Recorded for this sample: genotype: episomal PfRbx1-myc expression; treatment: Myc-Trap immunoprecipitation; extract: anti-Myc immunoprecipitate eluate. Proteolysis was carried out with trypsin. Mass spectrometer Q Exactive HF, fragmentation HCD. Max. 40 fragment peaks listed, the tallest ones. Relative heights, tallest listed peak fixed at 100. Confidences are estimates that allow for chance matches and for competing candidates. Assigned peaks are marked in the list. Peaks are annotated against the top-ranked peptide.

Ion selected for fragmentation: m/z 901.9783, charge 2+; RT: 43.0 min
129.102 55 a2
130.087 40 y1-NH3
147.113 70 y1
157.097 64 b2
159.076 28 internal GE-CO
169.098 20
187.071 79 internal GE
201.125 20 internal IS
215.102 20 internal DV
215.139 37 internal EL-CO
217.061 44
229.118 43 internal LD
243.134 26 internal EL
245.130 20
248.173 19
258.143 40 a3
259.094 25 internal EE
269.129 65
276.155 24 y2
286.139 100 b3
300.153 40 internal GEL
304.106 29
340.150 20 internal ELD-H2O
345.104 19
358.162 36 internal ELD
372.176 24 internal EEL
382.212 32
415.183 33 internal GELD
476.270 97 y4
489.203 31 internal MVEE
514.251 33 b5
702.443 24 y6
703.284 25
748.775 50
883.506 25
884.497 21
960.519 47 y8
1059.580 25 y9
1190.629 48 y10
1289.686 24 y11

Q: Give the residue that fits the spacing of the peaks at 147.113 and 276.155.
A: The spacing comes out at 129.042. That corresponds to glutamate (E), residue mass 129.043.

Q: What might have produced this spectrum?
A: {"VGELDVMVEELISLEK": 0.99}

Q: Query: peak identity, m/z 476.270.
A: The peak at m/z 476.270 is the ion y4, which here means the last 4 residues (SLEK), charge 1+.

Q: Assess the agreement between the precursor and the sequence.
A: From the calculated m/z, 901.9764, an error of +2.1 ppm follows.